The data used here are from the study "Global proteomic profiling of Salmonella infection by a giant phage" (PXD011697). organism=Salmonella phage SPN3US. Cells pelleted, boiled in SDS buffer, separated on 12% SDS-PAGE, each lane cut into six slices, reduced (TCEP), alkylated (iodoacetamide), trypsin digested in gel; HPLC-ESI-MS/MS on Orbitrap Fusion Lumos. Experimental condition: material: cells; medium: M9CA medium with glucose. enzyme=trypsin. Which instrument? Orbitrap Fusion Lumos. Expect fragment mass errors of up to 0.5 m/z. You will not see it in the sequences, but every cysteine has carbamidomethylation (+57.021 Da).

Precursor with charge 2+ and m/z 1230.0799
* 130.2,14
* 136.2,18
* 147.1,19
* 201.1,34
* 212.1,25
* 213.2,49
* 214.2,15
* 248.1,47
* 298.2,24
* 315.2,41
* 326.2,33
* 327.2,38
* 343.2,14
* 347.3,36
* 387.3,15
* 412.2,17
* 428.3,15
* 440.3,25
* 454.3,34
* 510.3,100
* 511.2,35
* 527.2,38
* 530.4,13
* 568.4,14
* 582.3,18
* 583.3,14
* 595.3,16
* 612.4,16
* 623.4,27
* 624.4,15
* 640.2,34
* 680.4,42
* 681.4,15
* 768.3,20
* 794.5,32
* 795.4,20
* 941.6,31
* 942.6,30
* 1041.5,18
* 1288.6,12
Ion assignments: 147.1 (y1), 248.1 (y2), 347.3 (y3), 510.3 (y4), 623.4 (y5), 680.4 (y6), 794.5 (y7), 941.6 (y8), 201.1 (b2), 315.2 (b3), 412.2 (b4), 527.2 (b5), 640.2 (b6), 768.3 (b7), 298.2 (b3-NH3), 612.4 (a6), 136.2 (imm(Y)), 511.2 (y4 iso1), 624.4 (y5 iso1), 681.4 (y6 iso1), 795.4 (y7 iso1)
Peptide: AENPDIQQFECSVFNGIYVTK
Conf.: 99%
Modified residues: only the fixed ones; Explained intensity: 62%; Bonds covered: 14 of 20; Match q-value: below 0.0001; Measured neutral mass: 2458.145 Da; Order not fixed by the main ion series: A1-E2, Q8-V13